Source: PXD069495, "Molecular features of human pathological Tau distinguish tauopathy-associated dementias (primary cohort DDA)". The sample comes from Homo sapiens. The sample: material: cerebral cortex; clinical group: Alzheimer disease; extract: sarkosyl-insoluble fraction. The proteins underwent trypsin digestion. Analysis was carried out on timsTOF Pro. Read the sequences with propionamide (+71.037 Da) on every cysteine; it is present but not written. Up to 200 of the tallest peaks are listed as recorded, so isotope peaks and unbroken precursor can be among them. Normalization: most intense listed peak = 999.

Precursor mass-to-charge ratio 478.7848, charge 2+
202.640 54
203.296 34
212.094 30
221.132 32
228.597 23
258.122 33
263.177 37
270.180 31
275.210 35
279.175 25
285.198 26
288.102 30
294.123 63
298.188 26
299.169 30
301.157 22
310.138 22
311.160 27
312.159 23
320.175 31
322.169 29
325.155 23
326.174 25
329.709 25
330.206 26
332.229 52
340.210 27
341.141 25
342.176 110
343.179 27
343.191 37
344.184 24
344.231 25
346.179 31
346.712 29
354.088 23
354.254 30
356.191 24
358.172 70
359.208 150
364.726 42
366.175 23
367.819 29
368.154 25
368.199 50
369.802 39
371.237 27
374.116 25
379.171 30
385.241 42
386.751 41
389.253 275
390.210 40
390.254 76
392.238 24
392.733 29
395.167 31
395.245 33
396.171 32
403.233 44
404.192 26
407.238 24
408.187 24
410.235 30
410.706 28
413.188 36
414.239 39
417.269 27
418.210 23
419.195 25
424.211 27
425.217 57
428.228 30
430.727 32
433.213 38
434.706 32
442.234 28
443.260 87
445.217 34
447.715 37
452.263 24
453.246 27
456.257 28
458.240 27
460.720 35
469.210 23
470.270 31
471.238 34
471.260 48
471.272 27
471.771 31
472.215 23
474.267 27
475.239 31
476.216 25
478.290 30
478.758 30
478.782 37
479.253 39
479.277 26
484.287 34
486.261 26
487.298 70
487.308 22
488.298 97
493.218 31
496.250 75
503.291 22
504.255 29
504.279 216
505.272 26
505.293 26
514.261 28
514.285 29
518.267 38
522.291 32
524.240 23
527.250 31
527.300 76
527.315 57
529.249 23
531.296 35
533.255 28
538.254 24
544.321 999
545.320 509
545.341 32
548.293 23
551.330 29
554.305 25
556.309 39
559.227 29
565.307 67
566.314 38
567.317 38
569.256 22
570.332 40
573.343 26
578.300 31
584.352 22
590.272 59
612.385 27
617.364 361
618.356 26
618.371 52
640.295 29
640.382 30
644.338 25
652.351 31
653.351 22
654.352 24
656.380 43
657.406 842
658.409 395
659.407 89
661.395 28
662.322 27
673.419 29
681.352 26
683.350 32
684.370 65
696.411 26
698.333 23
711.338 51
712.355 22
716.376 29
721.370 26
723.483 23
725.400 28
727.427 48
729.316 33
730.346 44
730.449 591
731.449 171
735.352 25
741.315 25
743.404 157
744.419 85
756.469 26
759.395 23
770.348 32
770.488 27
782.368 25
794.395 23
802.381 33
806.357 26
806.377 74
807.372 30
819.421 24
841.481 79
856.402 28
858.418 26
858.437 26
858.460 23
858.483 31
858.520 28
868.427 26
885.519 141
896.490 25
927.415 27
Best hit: ADIIGKPSR
Posterior probability: 0.98
Mods: none; Mass error: +10.4 ppm; Matched intensity: 32%; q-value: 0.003; Protein: Glycerol-3-phosphate phosphatase (PGP, A6NDG6); Residues: 230-238; Protein's organism: Homo sapiens; Measured neutral mass: 955.555 Da; Termini: one end was not made by the enzyme
Ion assignments:
- 342.176: y3-NH3
- 343.179: y3-NH3 M+1
- 359.208: y3
- 443.260: y8^2
- 470.270: b5
- 478.782: p^2
- 487.298: y4
- 527.300: y5-NH3
- 544.321: y5
- 545.320: y5 M+1
- 640.382: y6-NH3
- 657.406: y6
- 658.409: y6 M+1
- 659.407: y6 M+2
- 770.488: y7
- 885.519: y8